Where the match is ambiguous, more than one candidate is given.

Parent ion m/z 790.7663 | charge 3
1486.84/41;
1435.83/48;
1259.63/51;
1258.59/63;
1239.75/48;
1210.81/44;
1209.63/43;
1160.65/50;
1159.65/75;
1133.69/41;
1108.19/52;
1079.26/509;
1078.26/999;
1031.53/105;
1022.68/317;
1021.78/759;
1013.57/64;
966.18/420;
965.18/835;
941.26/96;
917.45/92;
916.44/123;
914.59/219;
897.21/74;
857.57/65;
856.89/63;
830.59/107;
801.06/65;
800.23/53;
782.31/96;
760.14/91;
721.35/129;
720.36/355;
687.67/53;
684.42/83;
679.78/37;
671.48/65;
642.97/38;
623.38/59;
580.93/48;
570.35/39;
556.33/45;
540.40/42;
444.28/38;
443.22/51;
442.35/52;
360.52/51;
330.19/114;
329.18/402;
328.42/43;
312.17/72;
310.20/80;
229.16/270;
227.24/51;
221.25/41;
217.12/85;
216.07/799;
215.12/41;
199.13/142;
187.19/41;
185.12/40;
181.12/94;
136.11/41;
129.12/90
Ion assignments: 310.20 is y2 +YK; 623.38 is y5 +PSE; 720.36 is y6 +P; 916.44 is y8 +PV; 1031.53 is y9 +D; 1159.65 is y10 +K; 1258.59 is y11 +V; 1486.84 is y13 +DI; 856.89 is y15²⁺ +II; 914.59 is y16²⁺ +D; 965.18 is y17²⁺ +T; 1021.78 is y18²⁺ +I; 1078.26 is y19²⁺ +L; 216.07 is b2 +SQ; 329.18 is b3 +L; 442.35 is b4 +I; 129.12 is y1-H2O; 199.13 is b2-NH3; 136.11 is imm. Y; 721.35 is y6 13C; 917.45 is y8 13C; 1160.65 is y10 13C; 1259.63 is y11 13C
Top candidate: SQLITDIIDIVKDPVPPSEYK [0.99]
Elemental formula: C108H176N24O35; Theoretical neutral mass: 2369.2730 Da; Bonds covered: 13 of 20; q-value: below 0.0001; Source protein: Membrane-associated phosphatidylinositol transfer protein 2 (Pitpnm2, Q6ZPQ6); Residues: 134-154; Organism: Mus musculus; Stretches of unproven order: S1-Q2, D9-I10, P14-V15, P17-E19, Y20-K21

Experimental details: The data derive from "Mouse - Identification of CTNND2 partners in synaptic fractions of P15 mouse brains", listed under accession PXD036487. Origin (species): Mus musculus. Recorded for this sample: strain: Swiss; material: brain synaptic membrane fraction; time: postnatal day 15. The digest was prepared with trypsin. Measured on Orbitrap Fusion (HCD). MS2 resolution: low (0.5 m/z tolerance).